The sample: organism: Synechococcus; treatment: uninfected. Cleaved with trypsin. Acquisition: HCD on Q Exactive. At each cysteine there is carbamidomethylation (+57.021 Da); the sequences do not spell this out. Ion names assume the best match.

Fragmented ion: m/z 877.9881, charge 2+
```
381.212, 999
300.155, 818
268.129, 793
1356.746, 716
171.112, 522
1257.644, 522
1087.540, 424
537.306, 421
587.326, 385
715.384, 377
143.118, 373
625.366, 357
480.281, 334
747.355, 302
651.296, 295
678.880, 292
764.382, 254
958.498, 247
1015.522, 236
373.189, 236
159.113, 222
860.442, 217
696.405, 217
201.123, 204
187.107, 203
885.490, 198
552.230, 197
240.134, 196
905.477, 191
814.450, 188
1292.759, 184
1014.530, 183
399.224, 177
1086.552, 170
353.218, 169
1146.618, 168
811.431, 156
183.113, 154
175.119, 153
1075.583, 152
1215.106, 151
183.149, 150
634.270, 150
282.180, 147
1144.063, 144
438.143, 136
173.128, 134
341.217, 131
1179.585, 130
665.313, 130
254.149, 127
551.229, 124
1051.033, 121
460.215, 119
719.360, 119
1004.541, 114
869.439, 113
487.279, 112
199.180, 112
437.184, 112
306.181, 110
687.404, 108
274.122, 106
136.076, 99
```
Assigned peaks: {"a(2)": 143.12, "b(2)": 171.11, "int. PIA": 282.18, "b(3)": 300.16, "int. PIAA": 353.22, "b(4)-H2O": 381.21, "b(4)": 399.22, "y(14) 2+": 678.88, "y(7)": 687.40, "y(9)": 905.48, "y(10)": 1004.54, "y(11)": 1075.58, "y(12)": 1146.62, "y(14)-CH4SO": 1292.76, "y(14)": 1356.75}
Best match: GIEVPIAAVAM[Oxidation]GAAVIEK
Assignment confidence: 0.90
Close rivals: none close
Molecular formula: C78H135N19O24S
Monoisotopic mass: 1753.9648 Da
Cleavages seen: 8 of 17
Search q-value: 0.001
Neutral mass: 1753.962 Da
Residues the ladder does not order: G1-I2, P5-I6, A10-M11, G12-K18